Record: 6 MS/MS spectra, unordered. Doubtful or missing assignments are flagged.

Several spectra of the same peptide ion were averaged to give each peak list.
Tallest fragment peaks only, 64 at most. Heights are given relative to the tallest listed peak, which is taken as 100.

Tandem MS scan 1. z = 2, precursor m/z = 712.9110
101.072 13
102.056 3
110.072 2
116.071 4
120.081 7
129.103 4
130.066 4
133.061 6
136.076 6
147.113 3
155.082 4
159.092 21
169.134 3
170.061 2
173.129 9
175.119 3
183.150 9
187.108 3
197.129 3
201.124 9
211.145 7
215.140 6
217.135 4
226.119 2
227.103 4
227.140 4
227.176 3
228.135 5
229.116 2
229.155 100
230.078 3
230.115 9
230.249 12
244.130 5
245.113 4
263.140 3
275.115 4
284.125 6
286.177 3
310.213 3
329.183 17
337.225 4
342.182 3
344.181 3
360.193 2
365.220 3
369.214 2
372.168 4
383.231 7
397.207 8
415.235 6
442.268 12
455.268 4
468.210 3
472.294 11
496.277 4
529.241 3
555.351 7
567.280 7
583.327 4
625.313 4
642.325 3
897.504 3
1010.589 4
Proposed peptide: SLQIIIDNIWPI
Probability correct: 99%
Marked peaks: y2 = 229.155, y3 = 415.235, b2 = 201.124, b3 = 329.183, b4 = 442.268, b5 = 555.351, b8 = 897.504, b9 = 1010.589, y2-H2O = 211.145, a2 = 173.129, int. II = 227.176, int. NI = 228.135, int. ID = 229.116, int. DN = 230.078, int. DNIW = 529.241, imm Q = 101.072, imm W = 159.092

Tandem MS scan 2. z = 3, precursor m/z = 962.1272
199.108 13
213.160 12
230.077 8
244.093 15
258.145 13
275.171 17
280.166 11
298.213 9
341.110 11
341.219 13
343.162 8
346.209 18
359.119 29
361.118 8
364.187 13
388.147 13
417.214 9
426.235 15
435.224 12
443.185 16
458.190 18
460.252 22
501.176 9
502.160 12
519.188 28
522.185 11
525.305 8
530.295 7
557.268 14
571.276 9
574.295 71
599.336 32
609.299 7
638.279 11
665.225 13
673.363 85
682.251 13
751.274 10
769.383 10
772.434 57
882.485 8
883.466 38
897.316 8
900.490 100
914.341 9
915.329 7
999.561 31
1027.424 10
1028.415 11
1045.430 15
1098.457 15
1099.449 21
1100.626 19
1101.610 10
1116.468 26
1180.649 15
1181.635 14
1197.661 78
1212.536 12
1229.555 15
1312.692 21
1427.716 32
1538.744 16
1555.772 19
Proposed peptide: SADNMYSYLALVQ[+0.9840]DDPTVQVVNNAQK
Probability correct: 99%
Marked peaks: y2 = 275.171, y3 = 346.209, y4 = 460.252, y5 = 574.295, y6 = 673.363, y7 = 772.434, y8 = 900.490, y9 = 999.561, y11 = 1197.661, y11^2+ = 599.336, y12 = 1312.692, y13 = 1427.716, b4 = 388.147, b5 = 519.188, b6 = 682.251, b9 = 1045.430, b10 = 1116.468, b11 = 1229.555, y2-NH3 = 258.145, y5-NH3 = 557.268, y8-NH3 = 883.466, y14-H2O = 1538.744, b5-H2O = 501.176, b5-NH3 = 502.160, b6-NH3 = 665.225, b7-H2O = 751.274, b8-H2O = 914.341, b8-NH3 = 915.329, b9-H2O = 1027.424, b10-H2O = 1098.457, b10-NH3 = 1099.449, b11-NH3 = 1212.536, int. PT = 199.108, int. LV = 213.160, int. DN = 230.077, int. LAL = 298.213, int. DNM = 361.118, int. SYL = 364.187, int. PTVQ = 426.235, int. SYLA = 435.224, int. PTVQV = 525.305, b9-H2O iso1 = 1028.415

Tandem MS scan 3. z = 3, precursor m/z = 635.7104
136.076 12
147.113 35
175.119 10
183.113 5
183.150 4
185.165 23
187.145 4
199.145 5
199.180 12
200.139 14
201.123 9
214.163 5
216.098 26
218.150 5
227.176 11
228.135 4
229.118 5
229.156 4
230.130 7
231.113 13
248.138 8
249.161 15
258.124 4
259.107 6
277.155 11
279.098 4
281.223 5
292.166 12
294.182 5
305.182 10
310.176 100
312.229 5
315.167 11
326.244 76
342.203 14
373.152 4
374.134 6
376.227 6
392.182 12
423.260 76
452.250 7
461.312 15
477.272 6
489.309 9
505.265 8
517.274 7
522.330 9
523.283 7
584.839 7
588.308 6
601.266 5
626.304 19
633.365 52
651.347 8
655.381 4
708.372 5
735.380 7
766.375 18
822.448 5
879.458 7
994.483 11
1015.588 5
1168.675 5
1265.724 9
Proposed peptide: SQVVLLPPVKEQAEIVR
Probability correct: 90%
Marked peaks: y1 = 175.119, y5^2+ = 294.182, y10 = 1168.675, y10^2+ = 584.839, y11 = 1265.724, y11^2+ = 633.365, b2 = 216.098, b3 = 315.167, b10-H2O^2+ = 522.330

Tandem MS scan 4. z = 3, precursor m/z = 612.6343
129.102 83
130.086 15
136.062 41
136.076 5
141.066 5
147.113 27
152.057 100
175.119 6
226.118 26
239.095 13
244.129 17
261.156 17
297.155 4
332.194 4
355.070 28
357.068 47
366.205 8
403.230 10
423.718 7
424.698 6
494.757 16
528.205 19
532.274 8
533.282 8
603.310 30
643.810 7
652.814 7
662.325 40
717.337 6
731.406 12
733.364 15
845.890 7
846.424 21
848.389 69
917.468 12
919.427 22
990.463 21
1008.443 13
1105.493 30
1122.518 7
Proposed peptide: RVYGGEADAADKAEAANK
Probability correct: 99%
Marked peaks: y1 = 147.113, y2 = 261.156, y3 = 332.194, y4 = 403.230, y5 = 532.274, y6 = 603.310, y7 = 731.406, y7^2+ = 366.205, y8 = 846.424, y8^2+ = 423.718, y9 = 917.468, y10^2+ = 494.757, b5 = 533.282, b6 = 662.325, b7 = 733.364, b8 = 848.389, b8^2+ = 424.698, b9 = 919.427, b10 = 990.463, b11 = 1105.493, b13^2+ = 652.814, b14^2+ = 717.337, y1-H2O = 129.102, y1-NH3 = 130.086, y2-NH3 = 244.129, b13-H2O^2+ = 643.810, imm Y = 136.076

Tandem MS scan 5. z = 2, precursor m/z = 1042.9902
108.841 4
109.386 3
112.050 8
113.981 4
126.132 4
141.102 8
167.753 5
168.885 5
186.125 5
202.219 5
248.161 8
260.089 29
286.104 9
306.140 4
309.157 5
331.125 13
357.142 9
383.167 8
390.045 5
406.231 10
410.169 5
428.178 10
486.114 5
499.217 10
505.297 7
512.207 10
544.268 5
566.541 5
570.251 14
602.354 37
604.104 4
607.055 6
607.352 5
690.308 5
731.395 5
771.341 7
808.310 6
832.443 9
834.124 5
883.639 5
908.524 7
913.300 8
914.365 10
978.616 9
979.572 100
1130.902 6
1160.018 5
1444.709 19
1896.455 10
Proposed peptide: SGDAPAAAPGNNETTEPVGTTK
Probability correct: 99%
Marked peaks: y2 = 248.161, y4 = 406.231, y5 = 505.297, y6 = 602.354, y7 = 731.395, y8 = 832.443, b3 = 260.089, b4 = 331.125, b5 = 428.178, b6 = 499.217, b7 = 570.251, b5-H2O = 410.169, int. PGNN = 383.167, int. PGNNE = 512.207

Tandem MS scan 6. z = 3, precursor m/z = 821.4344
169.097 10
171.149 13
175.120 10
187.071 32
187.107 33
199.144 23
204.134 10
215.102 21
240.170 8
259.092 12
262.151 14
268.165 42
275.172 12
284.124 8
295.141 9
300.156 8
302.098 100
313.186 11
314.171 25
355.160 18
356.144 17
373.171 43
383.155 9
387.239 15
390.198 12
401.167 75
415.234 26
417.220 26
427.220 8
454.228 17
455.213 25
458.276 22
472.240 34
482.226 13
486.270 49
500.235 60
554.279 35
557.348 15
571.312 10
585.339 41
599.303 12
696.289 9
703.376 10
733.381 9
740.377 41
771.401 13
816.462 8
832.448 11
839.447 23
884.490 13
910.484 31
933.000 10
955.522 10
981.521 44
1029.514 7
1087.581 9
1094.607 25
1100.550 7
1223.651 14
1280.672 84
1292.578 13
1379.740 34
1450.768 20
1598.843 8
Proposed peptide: RVVALGDTDFTDVAAVVITAADSR
Probability correct: 60%
Marked peaks: y1 = 175.120, y2 = 262.151, y7 = 733.381, y8 = 832.448, b9-NH3 = 910.484

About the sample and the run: Organism(s): Escherichia coli. Fragmentation | HCD.